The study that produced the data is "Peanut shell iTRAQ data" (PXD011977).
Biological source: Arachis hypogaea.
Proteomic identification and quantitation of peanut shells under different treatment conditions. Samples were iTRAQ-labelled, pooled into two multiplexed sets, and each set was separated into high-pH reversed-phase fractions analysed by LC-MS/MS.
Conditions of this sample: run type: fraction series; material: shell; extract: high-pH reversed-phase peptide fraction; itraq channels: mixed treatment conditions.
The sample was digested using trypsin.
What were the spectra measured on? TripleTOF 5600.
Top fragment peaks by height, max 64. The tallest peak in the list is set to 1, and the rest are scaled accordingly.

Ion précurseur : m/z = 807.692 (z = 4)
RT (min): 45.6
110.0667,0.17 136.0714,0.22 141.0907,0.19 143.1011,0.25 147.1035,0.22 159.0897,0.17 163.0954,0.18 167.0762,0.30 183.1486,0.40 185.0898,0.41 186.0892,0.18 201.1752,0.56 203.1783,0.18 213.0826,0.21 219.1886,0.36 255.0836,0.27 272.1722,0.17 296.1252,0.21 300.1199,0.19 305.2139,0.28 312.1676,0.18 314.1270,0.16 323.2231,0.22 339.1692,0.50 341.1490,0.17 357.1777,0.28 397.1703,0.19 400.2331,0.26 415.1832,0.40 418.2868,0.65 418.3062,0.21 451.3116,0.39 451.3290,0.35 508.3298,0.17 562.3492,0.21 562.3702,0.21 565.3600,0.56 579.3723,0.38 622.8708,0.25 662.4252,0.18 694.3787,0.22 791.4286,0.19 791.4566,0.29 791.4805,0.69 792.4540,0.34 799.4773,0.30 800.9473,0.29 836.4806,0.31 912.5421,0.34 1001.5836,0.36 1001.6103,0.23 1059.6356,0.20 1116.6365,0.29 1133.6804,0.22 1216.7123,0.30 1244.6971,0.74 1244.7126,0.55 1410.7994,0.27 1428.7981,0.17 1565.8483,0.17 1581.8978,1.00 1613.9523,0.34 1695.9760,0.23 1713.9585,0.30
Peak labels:
305.2139,intact tag
357.1777,int PSAT
415.1832,int PSET
451.3116,y1
562.3492,y2-NH3
565.3600,b2
579.3723,y2
662.4252,b3
791.4566,y4
799.4773,b4
800.9473,b12++
1001.5836,y6
1059.6356,b6
1116.6365,b7
1216.7123,a8
1244.7126,b8
1410.7994,b10-H2O
1428.7981,b10
1695.9760,b13-H2O
1713.9585,b13
Ranked matches:
1. (+304.21)-LFPHLFGQPSATLVPSETPLPDQK(+304.21) (confidence 0.99)
PTMs: an iTRAQ 8-plex tag on the N-terminus and an iTRAQ 8-plex tag on K24; Chemical formula: C136[13C]14H235N35[15N]2O41; Monoisotopic mass: 3226.7852 Da; Share of listed intensity explained: 32%; Cleavages seen: 13 of 23; From protein: Pyrophosphate--fructose 6-phosphate 1-phosphotransferase subunit beta (PFP-BETA, A0A444ZCU5); Location: 67-90; Species: Arachis hypogaea